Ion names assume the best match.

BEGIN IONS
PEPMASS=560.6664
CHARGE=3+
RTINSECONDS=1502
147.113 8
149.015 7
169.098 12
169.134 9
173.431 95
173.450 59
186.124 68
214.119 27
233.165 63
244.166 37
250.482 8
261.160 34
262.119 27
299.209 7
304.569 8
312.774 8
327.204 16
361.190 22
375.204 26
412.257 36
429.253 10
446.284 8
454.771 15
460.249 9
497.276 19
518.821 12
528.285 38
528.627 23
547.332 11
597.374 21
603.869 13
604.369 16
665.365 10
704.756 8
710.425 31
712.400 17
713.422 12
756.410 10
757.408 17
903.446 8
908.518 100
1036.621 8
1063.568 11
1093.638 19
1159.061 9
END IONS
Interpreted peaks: y1 +K = 147.113, y2 +P = 244.166, y4 +PA = 412.257, y6 +GK = 597.374, y7 +D = 712.400, y9 +PV = 908.518, y9++ = 454.771, y10 +K = 1036.621, y11 +G = 1093.638, y12++ +L = 603.869, y14++ +NV = 710.425, b2 +IF = 261.160, b3 +N = 375.204, a2 = 233.165, int PA = 169.098, int GK = 186.124, int NV = 214.119, int FN = 262.119, int LGK = 299.209, int NVL = 327.204, int FNV = 361.190, int PVDGK = 497.276, y12++ isotope = 604.369
Interpretation: IFNVLGKPVDGKPAPK [firm, 99%]
Modified residues: none | Elemental formula: C79H130N20O20 | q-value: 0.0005 | From protein: ATP synthase subunit beta (atpD, Q180W5) | Protein's organism: Clostridioides difficile | Precursor neutral mass: 1678.977 Da | Order not fixed by the main ion series: I1-F2, P8-V9, G11-K12, P13-A14

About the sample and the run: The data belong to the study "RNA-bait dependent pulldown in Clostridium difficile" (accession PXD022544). The sample originates from Clostridioides difficile 630. Sample conditions: strain: 630; material: cell lysate; extract: RNA-bait pull-down eluate (streptavidin beads). Protease: trypsin. The measurements used Orbitrap Fusion as the mass spectrometer and HCD for fragmentation.